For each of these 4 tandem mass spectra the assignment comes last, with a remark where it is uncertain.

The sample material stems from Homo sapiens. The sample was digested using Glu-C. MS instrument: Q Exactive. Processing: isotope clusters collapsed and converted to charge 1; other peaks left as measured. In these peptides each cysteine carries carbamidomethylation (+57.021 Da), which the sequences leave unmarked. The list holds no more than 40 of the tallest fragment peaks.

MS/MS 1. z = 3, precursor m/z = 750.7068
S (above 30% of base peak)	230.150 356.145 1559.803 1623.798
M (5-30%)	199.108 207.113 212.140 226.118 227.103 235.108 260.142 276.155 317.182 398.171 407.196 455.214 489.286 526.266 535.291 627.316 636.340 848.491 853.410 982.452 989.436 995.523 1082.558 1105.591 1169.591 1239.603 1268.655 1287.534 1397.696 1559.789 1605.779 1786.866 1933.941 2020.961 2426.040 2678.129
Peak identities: 276.155 y2, 407.196 y3, 535.291 y4, 636.340 y5, 848.491 y7, 995.523 y8, 1082.558 y9, 1169.591 y10, 1268.655 y11, 1397.696 y12, 1623.798 y14, 1786.866 y15, 1933.941 y16, 2020.961 y17, 230.150 b2, 317.182 b3, 627.316 b5, 853.410 b7, 982.452 b8, 1105.591 y10-CH4SO, 1559.803 y14-CH4SO, 1605.779 y14-H2O, 212.140 b2-H2O, 199.108 internal PE-CO, 207.113 internal SF-CO, 227.103 internal PE, 235.108 internal SF, 260.142 internal KM, 356.145 internal PEE, 398.171 internal SFY, 455.214 internal PEEV, 489.286 internal TKMK, 526.266 internal KSFY
Rank 1: TKSFYPEEVSSM[Oxidation]VLTKMKE [0.99]
Calculated mass: 2249.0960 Da
Bond coverage: 14 of 18

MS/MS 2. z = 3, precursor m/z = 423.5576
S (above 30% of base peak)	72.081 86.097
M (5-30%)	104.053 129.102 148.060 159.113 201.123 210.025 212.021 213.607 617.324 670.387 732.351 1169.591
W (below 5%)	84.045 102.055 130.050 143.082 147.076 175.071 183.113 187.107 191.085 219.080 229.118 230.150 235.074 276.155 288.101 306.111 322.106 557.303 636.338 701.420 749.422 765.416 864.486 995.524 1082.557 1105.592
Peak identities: 148.060 y1, 276.155 y2, 636.338 y5, 749.422 y6, 995.524 y8, 1082.557 y9, 1169.591 y10, 187.107 b2, 130.050 y1-H2O, 1105.592 y10-CH4SO, 159.113 a2, 147.076 internal SS-CO, 175.071 internal SS, 230.150 internal TK, 235.074 internal SM[Oxidation], 322.106 internal SSM[Oxidation], 72.081 immonium V, 84.045 immonium E-H2O, 86.097 immonium L/I, 102.055 immonium E, 104.053 immonium M
Rank 1: VSSM[Oxidation]VLTKMKE [0.50] / VSSMVLTKM[Oxidation]KE [0.50]

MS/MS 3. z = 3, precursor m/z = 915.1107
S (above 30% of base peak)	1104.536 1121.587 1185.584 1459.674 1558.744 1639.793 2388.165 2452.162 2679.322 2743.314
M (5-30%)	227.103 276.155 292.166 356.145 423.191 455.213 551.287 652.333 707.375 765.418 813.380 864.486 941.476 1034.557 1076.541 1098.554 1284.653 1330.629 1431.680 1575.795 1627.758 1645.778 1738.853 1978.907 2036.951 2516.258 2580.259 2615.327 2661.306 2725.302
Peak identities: 276.155 y2, 423.191 y3, 551.287 y4, 652.333 y5, 765.418 y6, 864.486 y7, 1098.554 y9, 1185.584 y10, 1284.653 y11, 1639.793 y14, 2036.951 y17, 2452.162 y21, 2580.259 y22, 292.166 b2, 707.375 b6, 941.476 b8, 1104.536 b9, 1330.629 b11, 1459.674 b12, 1558.744 b13, 1645.778 b14, 1978.907 b17, 1034.557 y9-CH4SO, 1121.587 y10-CH4SO, 1575.795 y14-CH4SO, 1738.853 y15-CH4SO, 2388.165 y21-CH4SO, 2516.258 y22-CH4SO, 1627.758 b14-H2O, 1076.541 a9, 1431.680 a12, 2743.314 precursor, 227.103 internal PE, 356.145 internal PEE, 455.213 internal PEEV
Rank 1: YKGETKSFYPEEVSSM[Oxidation]VLTKM[Oxidation]KE [0.99]
Calculated mass: 2742.3132 Da
Bond coverage: 15 of 22

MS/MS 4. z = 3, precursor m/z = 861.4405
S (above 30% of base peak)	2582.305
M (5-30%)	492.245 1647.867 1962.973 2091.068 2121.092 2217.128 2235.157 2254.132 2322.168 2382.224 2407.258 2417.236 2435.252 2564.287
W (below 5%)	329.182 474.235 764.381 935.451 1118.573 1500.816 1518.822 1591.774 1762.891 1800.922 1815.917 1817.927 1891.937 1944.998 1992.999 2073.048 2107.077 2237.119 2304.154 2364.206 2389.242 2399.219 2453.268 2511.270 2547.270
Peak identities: 764.381 y7, 1518.822 y13, 1647.867 y14, 1762.891 y15, 1891.937 y16, 1962.973 y17, 2091.068 y18, 2254.132 y19, 2382.224 y20, 2511.270 y21, 329.182 b3, 492.245 b4, 935.451 b8, 1591.774 b13, 1992.999 b17, 2121.092 b18, 2322.168 b20, 2435.252 b21, 1500.816 y13-H2O, 2073.048 y18-H2O, 2237.119 y19-NH3, 1118.573 y19-H2O++, 2364.206 y20-H2O, 474.235 b4-H2O, 1800.922 b15-H2O, 2217.128 b19-H2O, 2304.154 b20-H2O, 2417.236 b21-H2O, 2407.258 a21, 2582.305 precursor
Rank 1: AEKYKAEDEKQRDKVSSKNSLE [0.99]
Calculated mass: 2581.2984 Da
Bond coverage: 15 of 21